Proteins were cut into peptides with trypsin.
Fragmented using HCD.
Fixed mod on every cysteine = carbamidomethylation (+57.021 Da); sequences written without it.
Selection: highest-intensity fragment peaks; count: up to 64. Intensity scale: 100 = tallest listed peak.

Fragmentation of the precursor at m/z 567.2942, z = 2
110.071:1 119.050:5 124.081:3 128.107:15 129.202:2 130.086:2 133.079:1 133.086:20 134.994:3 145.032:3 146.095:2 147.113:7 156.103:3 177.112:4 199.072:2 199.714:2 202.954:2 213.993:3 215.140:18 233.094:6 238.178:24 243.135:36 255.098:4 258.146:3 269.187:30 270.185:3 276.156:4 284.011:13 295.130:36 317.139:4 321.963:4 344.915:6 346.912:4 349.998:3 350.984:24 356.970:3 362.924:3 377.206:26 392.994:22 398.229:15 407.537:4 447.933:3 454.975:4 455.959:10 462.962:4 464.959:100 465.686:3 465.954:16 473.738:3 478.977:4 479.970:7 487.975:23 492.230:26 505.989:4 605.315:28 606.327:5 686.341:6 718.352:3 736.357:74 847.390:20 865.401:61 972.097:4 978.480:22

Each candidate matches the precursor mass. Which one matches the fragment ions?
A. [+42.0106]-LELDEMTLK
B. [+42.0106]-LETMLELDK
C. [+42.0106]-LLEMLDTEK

(C)

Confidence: 0.99
Fragment annotation: 128.107 a1, 130.086 y1-NH3, 147.113 y1, 156.103 b1, 215.140 int. LE-CO, 243.135 int. LE, 258.146 y2-H2O, 269.187 b2, 276.156 y2, 377.206 y3, 398.229 b3, 492.230 y4, 605.315 y5, 718.352 y6-H2O, 736.357 y6, 847.390 y7-H2O, 865.401 y7, 978.480 y8